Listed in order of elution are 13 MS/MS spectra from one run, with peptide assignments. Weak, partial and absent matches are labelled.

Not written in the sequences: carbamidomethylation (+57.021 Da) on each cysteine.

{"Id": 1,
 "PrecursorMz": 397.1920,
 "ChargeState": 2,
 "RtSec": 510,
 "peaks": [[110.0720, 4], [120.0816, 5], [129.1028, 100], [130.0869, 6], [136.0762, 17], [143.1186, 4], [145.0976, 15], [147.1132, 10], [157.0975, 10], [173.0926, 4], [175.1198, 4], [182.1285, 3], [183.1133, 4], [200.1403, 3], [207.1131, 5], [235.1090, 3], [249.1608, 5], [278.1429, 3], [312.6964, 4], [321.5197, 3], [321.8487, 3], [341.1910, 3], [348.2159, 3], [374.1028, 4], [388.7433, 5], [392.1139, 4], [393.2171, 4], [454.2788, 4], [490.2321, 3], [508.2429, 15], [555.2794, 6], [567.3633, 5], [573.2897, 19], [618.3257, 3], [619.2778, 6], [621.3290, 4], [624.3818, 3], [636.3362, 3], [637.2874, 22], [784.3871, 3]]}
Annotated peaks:
mz,ion
147.11,y1
393.22,y3
508.24,y4
637.29,y5
157.10,b2
130.09,y1-NH3
490.23,y4-H2O
573.29,y5-CH4SO
619.28,y5-H2O
129.10,a2
374.10,internal EDM(+15.99)-H2O
392.11,internal EDM(+15.99)
Putative peptide: GVEDM(+15.99)VK, 0.80

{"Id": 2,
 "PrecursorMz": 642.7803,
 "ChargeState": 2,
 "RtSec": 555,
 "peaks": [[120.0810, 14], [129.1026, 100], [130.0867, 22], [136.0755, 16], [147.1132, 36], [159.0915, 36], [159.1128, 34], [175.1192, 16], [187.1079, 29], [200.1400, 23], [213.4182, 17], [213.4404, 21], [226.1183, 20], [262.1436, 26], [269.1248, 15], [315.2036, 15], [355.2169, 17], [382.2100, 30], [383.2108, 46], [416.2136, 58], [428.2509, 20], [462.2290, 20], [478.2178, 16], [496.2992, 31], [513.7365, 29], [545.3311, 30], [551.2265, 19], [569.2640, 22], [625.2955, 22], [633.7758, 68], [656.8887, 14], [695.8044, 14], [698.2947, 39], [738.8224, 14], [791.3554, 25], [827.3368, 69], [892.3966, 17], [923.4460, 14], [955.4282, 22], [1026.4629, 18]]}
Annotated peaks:
mz,ion
175.12,y1
551.23,y4
698.29,y5
827.34,y6
955.43,y7
478.22,y7++
1026.46,y8
513.74,y8++
569.26,b5-H2O
633.78,p-H2O++
120.08,imm. F
Putative peptide: EEAKEFCESR, 0.98
Modified residues: only the fixed ones
Elemental formula: C52H81N15O21S
Precursor mass error: +0.6 ppm
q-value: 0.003

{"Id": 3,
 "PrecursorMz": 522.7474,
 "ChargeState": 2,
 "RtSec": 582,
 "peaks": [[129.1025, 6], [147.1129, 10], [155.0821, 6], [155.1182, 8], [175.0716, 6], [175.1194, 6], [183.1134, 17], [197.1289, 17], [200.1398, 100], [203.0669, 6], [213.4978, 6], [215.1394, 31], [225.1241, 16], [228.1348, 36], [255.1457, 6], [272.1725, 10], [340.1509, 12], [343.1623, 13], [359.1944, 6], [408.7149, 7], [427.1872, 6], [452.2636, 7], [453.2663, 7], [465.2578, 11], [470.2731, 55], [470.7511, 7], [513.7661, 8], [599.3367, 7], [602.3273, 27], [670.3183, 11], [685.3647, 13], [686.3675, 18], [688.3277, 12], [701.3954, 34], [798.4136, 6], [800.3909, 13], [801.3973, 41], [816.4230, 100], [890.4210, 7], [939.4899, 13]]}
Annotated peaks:
mz,ion
147.11,y1
890.42,y9
155.08,b2
129.10,y1-H2O
Putative peptide: GPGGGGNTNWK, 0.30

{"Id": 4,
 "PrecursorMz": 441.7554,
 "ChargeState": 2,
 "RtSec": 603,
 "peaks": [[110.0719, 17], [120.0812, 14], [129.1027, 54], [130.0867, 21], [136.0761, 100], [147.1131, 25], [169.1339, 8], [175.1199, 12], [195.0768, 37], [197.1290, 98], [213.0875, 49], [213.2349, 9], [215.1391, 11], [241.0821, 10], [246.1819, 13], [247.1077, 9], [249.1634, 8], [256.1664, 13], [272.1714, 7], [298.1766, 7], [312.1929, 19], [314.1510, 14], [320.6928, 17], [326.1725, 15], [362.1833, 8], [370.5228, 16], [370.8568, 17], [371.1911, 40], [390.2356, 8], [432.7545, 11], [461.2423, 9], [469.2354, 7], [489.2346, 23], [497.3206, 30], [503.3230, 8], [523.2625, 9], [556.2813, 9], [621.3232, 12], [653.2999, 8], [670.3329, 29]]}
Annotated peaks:
mz,ion
147.11,y1
390.24,y4
503.32,y5
320.69,y6++
129.10,y1-H2O
130.09,y1-NH3
362.18,b3-H2O
215.14,a2
432.75,p-H2O++
110.07,imm. H
Putative peptide: ELHITAAK, 0.85
Modified residues: none
Elemental formula: C39H67N11O12
Precursor mass error: -0.9 ppm
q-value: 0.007

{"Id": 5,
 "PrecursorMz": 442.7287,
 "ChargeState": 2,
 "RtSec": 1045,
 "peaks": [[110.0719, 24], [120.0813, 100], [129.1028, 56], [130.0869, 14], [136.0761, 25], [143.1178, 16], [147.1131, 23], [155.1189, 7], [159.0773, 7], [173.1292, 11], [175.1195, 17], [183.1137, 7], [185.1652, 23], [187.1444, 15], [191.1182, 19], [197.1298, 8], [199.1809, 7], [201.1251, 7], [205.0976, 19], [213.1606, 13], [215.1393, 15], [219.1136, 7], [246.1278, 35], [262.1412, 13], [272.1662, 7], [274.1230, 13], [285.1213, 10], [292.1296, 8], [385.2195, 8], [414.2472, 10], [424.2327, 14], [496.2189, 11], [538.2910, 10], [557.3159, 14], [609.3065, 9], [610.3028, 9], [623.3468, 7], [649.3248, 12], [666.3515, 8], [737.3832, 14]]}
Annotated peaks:
mz,ion
147.11,y1
262.14,y2
538.29,y4
666.35,y5
737.38,y6
219.11,b2
129.10,y1-H2O
130.09,y1-NH3
649.32,y5-NH3
191.12,a2
120.08,imm. F
136.08,imm. Y
Putative peptide: FAQYIDK, 0.90
Modified residues: none
Elemental formula: C42H61N9O12
Precursor mass error: -1.3 ppm
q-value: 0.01

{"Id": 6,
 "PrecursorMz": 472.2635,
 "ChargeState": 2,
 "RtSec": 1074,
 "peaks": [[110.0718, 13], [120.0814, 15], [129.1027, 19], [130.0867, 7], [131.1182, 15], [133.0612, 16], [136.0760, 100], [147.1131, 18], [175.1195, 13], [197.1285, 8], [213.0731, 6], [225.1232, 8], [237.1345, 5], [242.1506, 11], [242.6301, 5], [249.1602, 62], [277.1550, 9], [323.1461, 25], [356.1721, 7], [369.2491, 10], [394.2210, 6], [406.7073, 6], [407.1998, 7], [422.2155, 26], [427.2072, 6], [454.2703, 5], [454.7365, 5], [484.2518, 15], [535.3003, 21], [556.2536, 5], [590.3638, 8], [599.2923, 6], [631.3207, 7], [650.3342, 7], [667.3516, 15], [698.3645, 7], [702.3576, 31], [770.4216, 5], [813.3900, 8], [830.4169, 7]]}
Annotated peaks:
mz,ion
175.12,y1
590.36,y5
225.12,b2
197.13,a2
Putative peptide: (-17.03)-QLESSLKR, 0.50

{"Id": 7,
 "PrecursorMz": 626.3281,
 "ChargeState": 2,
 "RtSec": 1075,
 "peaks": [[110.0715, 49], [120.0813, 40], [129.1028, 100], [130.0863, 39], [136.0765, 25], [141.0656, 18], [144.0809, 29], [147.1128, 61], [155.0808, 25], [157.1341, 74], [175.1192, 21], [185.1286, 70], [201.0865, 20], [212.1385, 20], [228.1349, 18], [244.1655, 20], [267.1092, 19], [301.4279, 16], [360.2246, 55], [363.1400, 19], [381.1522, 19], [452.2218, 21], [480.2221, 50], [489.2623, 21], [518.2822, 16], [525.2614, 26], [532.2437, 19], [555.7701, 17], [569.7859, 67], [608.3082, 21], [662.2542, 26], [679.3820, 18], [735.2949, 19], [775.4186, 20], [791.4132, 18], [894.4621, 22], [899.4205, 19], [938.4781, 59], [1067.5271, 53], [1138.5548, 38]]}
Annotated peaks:
mz,ion
147.11,y1
518.28,y4
775.42,y6
938.48,y7
1067.53,y8
1138.55,y9
569.79,y9++
185.13,b2
129.10,y1-H2O
130.09,y1-NH3
525.26,y8-H2O++
157.13,a2
201.09,internal AE
136.08,imm. Y
Putative peptide: IAEYEKELEK, 0.95
Modified residues: none
Elemental formula: C56H90N12O20
Precursor mass error: +1.8 ppm
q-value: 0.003

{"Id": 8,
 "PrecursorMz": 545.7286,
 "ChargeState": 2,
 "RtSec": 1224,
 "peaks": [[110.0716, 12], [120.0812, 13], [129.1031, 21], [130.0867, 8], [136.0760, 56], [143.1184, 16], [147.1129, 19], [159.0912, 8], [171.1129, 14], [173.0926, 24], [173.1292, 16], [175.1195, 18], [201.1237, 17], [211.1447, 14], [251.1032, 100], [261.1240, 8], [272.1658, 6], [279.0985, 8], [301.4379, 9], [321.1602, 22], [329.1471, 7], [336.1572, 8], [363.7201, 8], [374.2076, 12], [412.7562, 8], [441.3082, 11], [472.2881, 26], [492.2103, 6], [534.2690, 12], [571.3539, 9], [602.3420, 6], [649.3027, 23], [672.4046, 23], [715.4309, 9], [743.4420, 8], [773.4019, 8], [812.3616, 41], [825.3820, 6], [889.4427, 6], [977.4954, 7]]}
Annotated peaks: none made
Putative peptide: unidentified

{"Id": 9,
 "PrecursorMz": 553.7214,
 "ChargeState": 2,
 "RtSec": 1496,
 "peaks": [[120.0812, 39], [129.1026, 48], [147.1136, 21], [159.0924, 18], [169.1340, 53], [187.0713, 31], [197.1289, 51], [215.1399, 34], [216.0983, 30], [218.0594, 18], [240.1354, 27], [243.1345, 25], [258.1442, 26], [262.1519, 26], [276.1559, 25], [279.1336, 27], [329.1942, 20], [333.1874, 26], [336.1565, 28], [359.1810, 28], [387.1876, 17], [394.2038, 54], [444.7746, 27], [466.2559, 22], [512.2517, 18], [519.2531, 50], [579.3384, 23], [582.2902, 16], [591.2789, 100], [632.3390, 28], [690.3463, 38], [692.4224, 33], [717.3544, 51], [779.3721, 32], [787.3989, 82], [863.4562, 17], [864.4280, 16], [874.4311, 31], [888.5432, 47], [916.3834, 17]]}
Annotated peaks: none made
Putative peptide: unassigned

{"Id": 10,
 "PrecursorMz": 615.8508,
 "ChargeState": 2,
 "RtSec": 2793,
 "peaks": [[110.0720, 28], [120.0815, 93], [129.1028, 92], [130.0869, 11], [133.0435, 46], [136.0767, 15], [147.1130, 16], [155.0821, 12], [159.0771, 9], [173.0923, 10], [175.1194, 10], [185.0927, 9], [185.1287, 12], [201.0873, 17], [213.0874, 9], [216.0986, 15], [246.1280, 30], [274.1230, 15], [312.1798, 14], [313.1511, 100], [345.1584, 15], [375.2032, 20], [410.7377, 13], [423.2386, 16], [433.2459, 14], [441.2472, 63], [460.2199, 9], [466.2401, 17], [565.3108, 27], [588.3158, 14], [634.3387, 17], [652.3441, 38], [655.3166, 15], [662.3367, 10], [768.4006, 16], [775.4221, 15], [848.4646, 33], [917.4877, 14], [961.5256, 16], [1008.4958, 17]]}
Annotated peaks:
mz,ion
147.11,y1
662.34,y6
775.42,y7
961.53,y9
130.09,y1-NH3
129.10,a2
Putative peptide: VGISVIAVESEK, 0.85
Modified residues: none
Elemental formula: C54H95N13O19
Precursor mass error: +0.3 ppm
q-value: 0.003

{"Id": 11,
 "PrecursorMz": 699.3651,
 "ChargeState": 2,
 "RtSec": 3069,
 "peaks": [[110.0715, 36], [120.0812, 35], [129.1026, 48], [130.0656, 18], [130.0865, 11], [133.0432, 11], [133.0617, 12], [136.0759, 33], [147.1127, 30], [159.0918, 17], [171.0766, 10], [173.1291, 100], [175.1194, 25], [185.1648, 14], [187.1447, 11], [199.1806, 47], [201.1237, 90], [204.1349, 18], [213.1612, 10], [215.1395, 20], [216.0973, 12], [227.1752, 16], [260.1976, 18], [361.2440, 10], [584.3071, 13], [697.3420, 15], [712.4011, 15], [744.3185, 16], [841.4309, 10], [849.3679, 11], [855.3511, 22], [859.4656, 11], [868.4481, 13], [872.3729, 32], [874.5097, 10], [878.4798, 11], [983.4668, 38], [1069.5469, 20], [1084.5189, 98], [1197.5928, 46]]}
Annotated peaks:
mz,ion
147.11,y1
260.20,y2
361.24,y3
868.45,y7
983.47,y8
1084.52,y9
1197.59,y10
201.12,b2
129.10,y1-H2O
130.09,y1-NH3
173.13,a2
187.14,internal LT-CO
199.18,internal LL-CO
215.14,internal LT
216.10,internal NT
227.18,internal LL
136.08,imm. Y
Putative peptide: SLLTDNTYETLK, 0.90
Modified residues: none
Elemental formula: C61H100N14O23
Precursor mass error: +5.1 ppm
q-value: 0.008

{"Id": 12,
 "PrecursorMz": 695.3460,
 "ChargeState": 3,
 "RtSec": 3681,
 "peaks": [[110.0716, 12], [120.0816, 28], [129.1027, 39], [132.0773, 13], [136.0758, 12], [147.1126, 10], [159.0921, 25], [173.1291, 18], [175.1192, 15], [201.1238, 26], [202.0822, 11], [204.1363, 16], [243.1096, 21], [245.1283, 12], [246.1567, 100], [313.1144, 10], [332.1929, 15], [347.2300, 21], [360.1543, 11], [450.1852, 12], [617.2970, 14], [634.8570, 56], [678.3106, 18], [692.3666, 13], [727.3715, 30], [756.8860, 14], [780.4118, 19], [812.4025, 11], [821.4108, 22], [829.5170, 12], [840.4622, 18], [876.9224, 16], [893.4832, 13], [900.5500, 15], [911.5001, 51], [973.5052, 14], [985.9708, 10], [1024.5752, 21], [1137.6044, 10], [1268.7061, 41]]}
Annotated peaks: none made
Putative peptide: unknown

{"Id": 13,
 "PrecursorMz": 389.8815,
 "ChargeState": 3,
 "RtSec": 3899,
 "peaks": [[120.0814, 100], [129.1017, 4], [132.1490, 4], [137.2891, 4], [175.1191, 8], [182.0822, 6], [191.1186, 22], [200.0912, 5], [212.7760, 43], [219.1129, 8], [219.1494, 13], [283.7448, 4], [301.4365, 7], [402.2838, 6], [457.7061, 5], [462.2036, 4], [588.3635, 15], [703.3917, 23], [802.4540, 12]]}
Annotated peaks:
mz,ion
175.12,y1
402.28,y3
588.36,y4
703.39,y5
802.45,y6
219.11,b2
191.12,a2
120.08,imm. F
Putative peptide: FAFVDWVKR, 0.98
Modified residues: none
Elemental formula: C58H82N14O12
Precursor mass error: -0.8 ppm
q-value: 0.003

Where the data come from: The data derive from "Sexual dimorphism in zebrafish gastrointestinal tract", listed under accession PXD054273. The material is from Danio rerio. GI tract homogenized in 1% SDS with sonication; proteins run ~2 cm into 12% SDS-PAGE, in-gel reduction, alkylation and trypsin digestion; peptides extracted with formic acid/acetonitrile; label-free LC-MS/MS on Q Exactive HF. Experimental condition: material: gastrointestinal tract. Digestion of the proteins employed trypsin. Spectra were recorded on Q Exactive HF using HCD fragmentation.